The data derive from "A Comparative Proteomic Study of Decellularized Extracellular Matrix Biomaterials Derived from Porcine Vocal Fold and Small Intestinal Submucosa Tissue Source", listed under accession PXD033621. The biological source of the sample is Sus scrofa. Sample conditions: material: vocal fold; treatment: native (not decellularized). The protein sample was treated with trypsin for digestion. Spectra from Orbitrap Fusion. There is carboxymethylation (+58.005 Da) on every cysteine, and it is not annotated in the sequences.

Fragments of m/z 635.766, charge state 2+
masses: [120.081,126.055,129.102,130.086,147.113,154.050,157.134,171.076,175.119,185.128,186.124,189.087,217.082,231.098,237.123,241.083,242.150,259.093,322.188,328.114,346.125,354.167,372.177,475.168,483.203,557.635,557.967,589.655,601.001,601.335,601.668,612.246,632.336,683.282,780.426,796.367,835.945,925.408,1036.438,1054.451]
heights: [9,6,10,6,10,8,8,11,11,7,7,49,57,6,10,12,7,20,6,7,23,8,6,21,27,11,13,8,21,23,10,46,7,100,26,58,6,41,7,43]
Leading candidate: SEEELAECFR
Certainty: 99%
Mods: only the fixed ones | Molecular formula: C52H79N13O22S | Theoretical neutral mass: 1269.5183 Da | Intensity explained: 74% | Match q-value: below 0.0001 | Precursor neutral mass: 1269.517 Da | Stretches of unproven order: S1-E2
Peaks accounted for: 120.081: immonium F | 157.134: int(LA-CO) | 175.119: y1 | 185.128: int(LA) | 189.087: a2 | 217.082: b2 | 231.098: int(EE-CO) | 241.083: int(EE-H2O) | 259.093: int(EE) | 322.188: y2 | 328.114: b3-H2O | 346.125: b3 | 354.167: int(EEL-H2O) | 372.177: int(EEL) | 475.168: b4 | 483.203: y3 | 612.246: y4 | 683.282: y5 | 796.367: y6 | 925.408: y7 | 1036.438: y8-H2O | 1054.451: y8